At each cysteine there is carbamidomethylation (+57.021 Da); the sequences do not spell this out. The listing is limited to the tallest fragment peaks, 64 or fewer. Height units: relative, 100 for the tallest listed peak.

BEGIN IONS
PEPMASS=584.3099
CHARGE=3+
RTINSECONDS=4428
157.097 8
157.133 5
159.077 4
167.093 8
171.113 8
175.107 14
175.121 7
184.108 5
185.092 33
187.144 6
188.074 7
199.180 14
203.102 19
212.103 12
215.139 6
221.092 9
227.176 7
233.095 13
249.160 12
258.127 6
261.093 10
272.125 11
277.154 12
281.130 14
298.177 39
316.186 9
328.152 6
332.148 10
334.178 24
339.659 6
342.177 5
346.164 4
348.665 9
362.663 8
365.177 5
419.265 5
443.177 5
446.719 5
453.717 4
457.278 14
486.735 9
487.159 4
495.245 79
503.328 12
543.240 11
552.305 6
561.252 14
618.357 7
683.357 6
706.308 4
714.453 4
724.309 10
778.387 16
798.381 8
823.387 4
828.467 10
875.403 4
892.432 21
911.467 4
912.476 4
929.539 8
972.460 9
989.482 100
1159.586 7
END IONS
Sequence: TTLLYGIPNCDTVKR
ID confidence: 0.99
Chemical formula: C76H127N21O24S | Calculated monoisotopic mass: 1749.9084 Da | Precursor mass error: -0.3 ppm | Matched intensity: 66% | Backbone bonds with an ion: 9 of 14 | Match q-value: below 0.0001 | Source protein: Arsenate reductase or related protein (Glutaredoxin family) (arsC3, Q1LNH2) | Protein positions: 2-16 | Organism: Cupriavidus metallidurans | Observed mass: 1749.908 Da
Assigned peaks: 175.121 y1, 503.328 y4, 618.357 y5, 778.387 y6, 892.432 y7, 446.719 y7^2+, 989.482 y8, 495.245 y8^2+, 1159.586 y10, 203.102 b2, 316.186 b3, 875.403 y7-NH3, 972.460 y8-NH3, 486.735 y8-NH3^2+, 185.092 b2-H2O, 298.177 b3-H2O, 175.107 a2, 171.113 GI internal, 184.108 PN-CO internal, 187.144 TL-CO internal, 199.180 LL-CO internal, 212.103 PN internal, 215.139 TL internal, 221.092 YG internal, 227.176 LL internal, 249.160 LY-CO internal, 277.154 LY internal, 334.178 LYG internal, 487.159 PNCD internal

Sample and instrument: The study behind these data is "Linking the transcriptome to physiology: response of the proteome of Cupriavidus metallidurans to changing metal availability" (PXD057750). Derived from Cupriavidus metallidurans CH34. Cupriavidus metallidurans CH34 and its plasmid-free derivative AE104 were challenged with a toxic metal mix or starved of metals with EDTA and compared with untreated controls. Label-free bottom-up proteomics measured the proteome changes after 3 hours (1.5 cell duplications), in soluble and membrane fractions. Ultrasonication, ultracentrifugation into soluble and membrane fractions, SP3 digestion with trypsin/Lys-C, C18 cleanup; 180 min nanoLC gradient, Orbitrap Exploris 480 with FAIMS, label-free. Recorded for this sample: medium: Tris-buffered mineral salt medium with sodium gluconate. Cleaved with trypsin. Instrument: Orbitrap Exploris 480, HCD.